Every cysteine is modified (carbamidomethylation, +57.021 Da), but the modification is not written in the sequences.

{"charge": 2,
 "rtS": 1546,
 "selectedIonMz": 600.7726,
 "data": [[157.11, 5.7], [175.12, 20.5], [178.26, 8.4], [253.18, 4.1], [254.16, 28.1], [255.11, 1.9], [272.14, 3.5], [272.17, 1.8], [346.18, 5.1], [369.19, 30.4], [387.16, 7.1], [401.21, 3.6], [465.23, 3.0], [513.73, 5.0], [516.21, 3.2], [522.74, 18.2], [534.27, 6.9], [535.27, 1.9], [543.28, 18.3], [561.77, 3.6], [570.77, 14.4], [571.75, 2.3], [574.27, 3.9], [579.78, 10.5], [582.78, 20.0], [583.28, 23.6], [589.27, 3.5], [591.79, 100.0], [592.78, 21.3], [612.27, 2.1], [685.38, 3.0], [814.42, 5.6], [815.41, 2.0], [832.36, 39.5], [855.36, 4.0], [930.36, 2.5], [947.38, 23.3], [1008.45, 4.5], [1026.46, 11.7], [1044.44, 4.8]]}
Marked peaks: {"y1-H2O": 157.11, "y1": 175.12, "b2": 254.16, "y2-NH3": 272.14, "y3": 346.18, "b3": 369.19, "b5-H2O": 465.23, "y6": 589.27, "b6": 612.27, "y9": 832.36, "b9": 855.36, "y10-NH3": 930.36, "y10": 947.38, "y11": 1044.44}
Candidates, best first:
1. RPN[Deamidated]GGEGGEGNR, probability 0.99
PTMs: deamidation on N3; Theoretical neutral mass: 1199.5279 Da; Precursor error: +2.3 ppm; Bond coverage: 6 of 11; Source protein: ATP-dependent DNA helicase protein (mgpS, Q2K320); Residues: 942-953; Neutral mass: 1199.531 Da

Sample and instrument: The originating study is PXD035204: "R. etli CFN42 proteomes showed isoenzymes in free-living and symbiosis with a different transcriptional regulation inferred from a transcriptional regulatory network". The sample under study is from Rhizobium etli CFN 42. Experimental condition: strain: CFN42; material: free-living cells; setting: free-living culture; time: 6 h growth; medium: minimal medium with ammonium chloride and succinate. enzyme=trypsin. Acquisition details: instrument LTQ, fragmentation HCD.